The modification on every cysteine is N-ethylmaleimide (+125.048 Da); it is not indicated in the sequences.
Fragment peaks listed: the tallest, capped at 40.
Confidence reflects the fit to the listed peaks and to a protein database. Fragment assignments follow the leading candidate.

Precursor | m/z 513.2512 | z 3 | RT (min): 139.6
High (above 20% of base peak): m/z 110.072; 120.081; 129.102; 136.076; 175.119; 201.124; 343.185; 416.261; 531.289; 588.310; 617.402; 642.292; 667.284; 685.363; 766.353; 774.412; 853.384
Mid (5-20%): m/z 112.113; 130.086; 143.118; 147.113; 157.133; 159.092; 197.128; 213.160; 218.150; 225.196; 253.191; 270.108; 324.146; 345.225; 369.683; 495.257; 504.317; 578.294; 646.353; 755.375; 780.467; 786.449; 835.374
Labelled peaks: 175.119: y1; 345.225: y3; 416.261: y4; 531.289: y5; 588.310: y6; 685.363: y7; 343.185: y7²⁺; 667.284: b5; 766.353: b6; 853.384: b7; 755.375: y8-NH3; 835.374: b7-H2O; 201.124: a2; 270.108: int(PGD); 324.146: int(WH); 110.072: immonium H; 159.092: immonium W
Peptide: DLWHDVSPGDAGIR
ID confidence: 99%
Not ruled out: none close
Elemental formula: C67H100N20O22
Monoisotopic mass: 1536.7321 Da
Error: -0.2 ppm
Intensity explained: 55%
Cleavages seen: 8 of 13
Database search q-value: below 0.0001
Protein: Proteasome-associated protein ECM29 homolog (CG8858, Q9V677)
Neutral mass: 1536.732 Da

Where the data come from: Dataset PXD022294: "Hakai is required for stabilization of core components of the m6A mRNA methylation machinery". Sample origin: Drosophila melanogaster. Digest: trypsin. The mass spectrometer used was Q Exactive Plus, with HCD as the fragmentation method.